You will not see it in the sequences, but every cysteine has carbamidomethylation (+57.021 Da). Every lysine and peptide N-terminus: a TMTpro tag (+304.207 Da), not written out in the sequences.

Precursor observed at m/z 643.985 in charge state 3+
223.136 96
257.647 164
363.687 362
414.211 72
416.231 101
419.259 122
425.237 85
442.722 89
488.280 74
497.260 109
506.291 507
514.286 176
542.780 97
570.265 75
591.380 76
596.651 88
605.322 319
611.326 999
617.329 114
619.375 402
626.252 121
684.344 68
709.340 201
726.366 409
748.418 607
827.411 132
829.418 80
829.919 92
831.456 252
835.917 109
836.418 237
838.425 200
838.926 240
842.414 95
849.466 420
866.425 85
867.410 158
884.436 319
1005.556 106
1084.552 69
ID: NSLETVGTPDS[Phospho]GRGR
Posterior probability: 99%
PTMs: phosphorylation on S11 | Molecular formula: C69[13C]7H130N23[15N]2O31P | Cleavages seen: 7 of 14 | Protein's organism: Mus musculus | Order taken from the database: V6-G7, T8-S11, G12-R15
Ion assignments: 223.14 (y4++), 257.65 (y5-H3PO4++), 363.69 (y7-H3PO4++), 414.21 (y8-H3PO4++), 419.26 (b1), 442.72 (y9-H3PO4++), 488.28 (b2-H2O), 506.29 (b2), 514.29 (y5-H3PO4), 542.78 (y11-H3PO4++), 591.38 (a3), 611.33 (p-H3PO4+++), 619.38 (b3), 726.37 (y7-H3PO4), 748.42 (b4), 827.41 (y8-H3PO4), 831.46 (b5-H2O), 849.47 (b5), 884.44 (y9-H3PO4), 1005.56 (b7), 1084.55 (y11-H3PO4)

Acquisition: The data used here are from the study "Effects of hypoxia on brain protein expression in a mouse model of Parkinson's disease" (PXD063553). The sample was taken from Mus musculus. Conditions of this sample: strain: C57BL/6J; material: substantia nigra; extract: phosphopeptide enrichment (Fe-NTA); method: TMTpro multiplex, Orbitrap LC-MS/MS; mixed conditions: alpha-synuclein monomer or preformed fibril injection, normoxia (21% oxygen) or hypoxia (11% oxygen). Proteolytic enzyme: trypsin. The fragments were produced by HCD.